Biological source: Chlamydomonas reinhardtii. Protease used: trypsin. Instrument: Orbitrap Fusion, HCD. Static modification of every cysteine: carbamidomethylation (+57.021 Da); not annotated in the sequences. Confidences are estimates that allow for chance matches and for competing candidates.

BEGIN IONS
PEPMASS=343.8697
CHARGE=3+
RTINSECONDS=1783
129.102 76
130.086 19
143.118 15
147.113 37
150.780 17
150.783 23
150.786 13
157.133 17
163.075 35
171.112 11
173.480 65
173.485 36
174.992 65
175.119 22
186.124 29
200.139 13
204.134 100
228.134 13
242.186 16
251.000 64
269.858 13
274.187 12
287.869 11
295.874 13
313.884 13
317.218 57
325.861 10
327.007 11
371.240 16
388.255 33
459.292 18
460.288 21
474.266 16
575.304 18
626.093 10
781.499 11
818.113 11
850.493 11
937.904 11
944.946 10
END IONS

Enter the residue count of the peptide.
It has 10 residues.

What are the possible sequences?
1. LKEEAAALGK	0.99

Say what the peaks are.
129.102 → y1-H2O
130.086 → y1-NH3
147.113 → y1
186.124 → y2-H2O
204.134 → y2
242.186 → b2
317.218 → y3
388.255 → y4
459.292 → y5